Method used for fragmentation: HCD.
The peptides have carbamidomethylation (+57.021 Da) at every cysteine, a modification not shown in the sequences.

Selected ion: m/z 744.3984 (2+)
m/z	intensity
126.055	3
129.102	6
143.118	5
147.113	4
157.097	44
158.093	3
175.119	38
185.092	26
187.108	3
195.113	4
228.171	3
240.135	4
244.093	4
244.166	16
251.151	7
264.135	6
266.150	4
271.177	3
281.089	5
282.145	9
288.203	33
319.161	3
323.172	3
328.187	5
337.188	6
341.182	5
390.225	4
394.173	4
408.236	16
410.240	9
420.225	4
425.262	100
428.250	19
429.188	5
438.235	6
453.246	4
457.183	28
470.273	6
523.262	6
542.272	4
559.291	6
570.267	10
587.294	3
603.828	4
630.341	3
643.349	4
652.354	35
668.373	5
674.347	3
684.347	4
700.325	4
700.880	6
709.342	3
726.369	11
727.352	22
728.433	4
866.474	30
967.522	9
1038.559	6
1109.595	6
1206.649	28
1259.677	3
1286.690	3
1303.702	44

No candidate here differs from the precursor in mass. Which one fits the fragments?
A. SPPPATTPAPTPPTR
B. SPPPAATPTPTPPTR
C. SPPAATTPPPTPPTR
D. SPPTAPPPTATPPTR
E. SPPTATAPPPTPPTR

The answer is B, SPPPAATPTPTPPTR. The matched b and y ions number 12 for A, 14 for B, 10 for C, 9 for D and 10 for E.

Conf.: firm
Ion assignments:
m/z 157.097: a2
m/z 158.093: y1-17
m/z 175.119: y1
m/z 185.092: b2
m/z 195.113: internal-PP
m/z 240.135: internal-PAA
m/z 264.135: b3-18
m/z 266.150: internal-PPA
m/z 282.145: b3
m/z 337.188: internal-PPAA
m/z 341.182: internal-PAAT
m/z 438.235: internal-PPAAT
m/z 453.246: y4-17
m/z 470.273: y4
m/z 603.828: y12^2
m/z 643.349: y13-18^2
m/z 652.354: y13^2
m/z 668.373: y6
m/z 700.880: y14^2
m/z 866.474: y8
m/z 967.522: y9
m/z 1038.559: y10
m/z 1109.595: y11
m/z 1206.649: y12
m/z 1303.702: y13